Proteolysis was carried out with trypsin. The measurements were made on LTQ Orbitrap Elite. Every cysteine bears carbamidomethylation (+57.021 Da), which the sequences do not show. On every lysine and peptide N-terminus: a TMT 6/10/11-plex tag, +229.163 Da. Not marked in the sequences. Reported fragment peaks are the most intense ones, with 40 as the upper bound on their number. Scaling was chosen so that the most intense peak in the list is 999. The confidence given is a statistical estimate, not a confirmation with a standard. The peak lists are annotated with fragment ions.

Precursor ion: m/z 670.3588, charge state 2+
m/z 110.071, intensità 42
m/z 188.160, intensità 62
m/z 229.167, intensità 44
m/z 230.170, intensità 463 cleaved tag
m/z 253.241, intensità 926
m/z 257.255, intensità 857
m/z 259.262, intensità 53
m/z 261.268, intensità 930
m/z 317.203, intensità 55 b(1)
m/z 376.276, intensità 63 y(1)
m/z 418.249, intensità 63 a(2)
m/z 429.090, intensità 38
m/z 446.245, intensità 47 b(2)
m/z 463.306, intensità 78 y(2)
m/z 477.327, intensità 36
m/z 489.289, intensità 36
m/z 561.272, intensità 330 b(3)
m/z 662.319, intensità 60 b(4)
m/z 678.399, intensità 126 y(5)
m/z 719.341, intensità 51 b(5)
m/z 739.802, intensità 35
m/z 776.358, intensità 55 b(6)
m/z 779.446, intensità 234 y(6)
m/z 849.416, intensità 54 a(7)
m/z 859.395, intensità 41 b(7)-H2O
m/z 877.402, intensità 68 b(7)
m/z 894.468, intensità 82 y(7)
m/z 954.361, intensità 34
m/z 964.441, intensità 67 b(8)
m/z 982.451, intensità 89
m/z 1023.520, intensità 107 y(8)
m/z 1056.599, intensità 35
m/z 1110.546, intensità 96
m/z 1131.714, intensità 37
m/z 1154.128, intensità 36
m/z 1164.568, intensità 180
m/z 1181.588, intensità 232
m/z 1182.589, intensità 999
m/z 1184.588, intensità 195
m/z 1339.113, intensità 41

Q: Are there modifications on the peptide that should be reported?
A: Modifications to report: none.

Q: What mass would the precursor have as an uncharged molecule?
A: With 1.00728 as the proton mass, (m/z − 1.00728) × 2 = 1338.703 Da.

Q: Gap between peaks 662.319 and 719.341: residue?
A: Gap of 57.022 observed, consistent with residue mass 57.021 for glycine (G).

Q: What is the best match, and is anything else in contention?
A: SEDTGGTSK
ID confidence: 0.99

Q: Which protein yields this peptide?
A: Ubiquitin-like domain-containing protein (MGAL_10B082077, A0A8B6D7V7), residues 33 to 41 (other genes whose proteins hold it: 1).

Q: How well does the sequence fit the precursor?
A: -0.2 ppm, based on a calculated m/z of 670.3589.